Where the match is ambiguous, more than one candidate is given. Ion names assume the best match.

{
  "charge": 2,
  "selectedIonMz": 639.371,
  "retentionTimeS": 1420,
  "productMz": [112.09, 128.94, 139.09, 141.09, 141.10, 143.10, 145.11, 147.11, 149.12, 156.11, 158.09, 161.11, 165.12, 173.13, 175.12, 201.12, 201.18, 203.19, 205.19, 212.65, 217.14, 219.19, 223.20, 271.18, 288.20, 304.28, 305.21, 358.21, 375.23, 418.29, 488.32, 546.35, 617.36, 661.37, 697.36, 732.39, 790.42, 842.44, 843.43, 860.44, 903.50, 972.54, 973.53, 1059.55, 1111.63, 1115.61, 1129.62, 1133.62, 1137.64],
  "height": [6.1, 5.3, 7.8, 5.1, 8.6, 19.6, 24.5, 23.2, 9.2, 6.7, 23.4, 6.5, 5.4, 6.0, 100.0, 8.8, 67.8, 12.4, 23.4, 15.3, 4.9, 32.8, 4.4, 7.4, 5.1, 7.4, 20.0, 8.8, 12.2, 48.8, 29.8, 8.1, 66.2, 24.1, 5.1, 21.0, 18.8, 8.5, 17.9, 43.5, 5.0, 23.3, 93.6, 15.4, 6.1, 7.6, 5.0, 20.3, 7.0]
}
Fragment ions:
m/z 175.12: y1 +R
m/z 288.20: y2 +L
m/z 375.23: y3 +S
m/z 488.32: y4 +I
m/z 617.36: y5 +E
m/z 732.39: y6 +D
m/z 860.44: y7 +Q
m/z 418.29: b1 +(+304.21)-L
m/z 546.35: b2 +Q
m/z 661.37: b3 +D
m/z 790.42: b4 +E
m/z 903.50: b5 +I
m/z 158.09: y1-17
m/z 271.18: y2-17
m/z 358.21: y3-17
m/z 842.44: y7-18
m/z 843.43: y7-17
m/z 972.54: b6-18
m/z 173.13: internal-IS-28
m/z 201.12: internal-IS
m/z 112.09: imm(R-17)
m/z 305.21: whole tag
Call: (+304.21)-LQDEISLR - near certain
Formula: C48[13C]7H96N15[15N]O18
Precursor neutral mass: 1276.727 Da
Order not shown by the fragments: none

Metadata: The biological material was derived from Acanthochromis polyacanthus. Recorded for this sample: material: whole brain; time: juvenile, 5 weeks old; extract: protein, tryptic peptides, SCX fractionated; mixed channels: control and elevated CO2 (short-term, long-term, inter-generational) for sensitive and tolerant parental phenotypes. Enzyme used for proteolysis: trypsin. Acquisition was done on Q Exactive HF.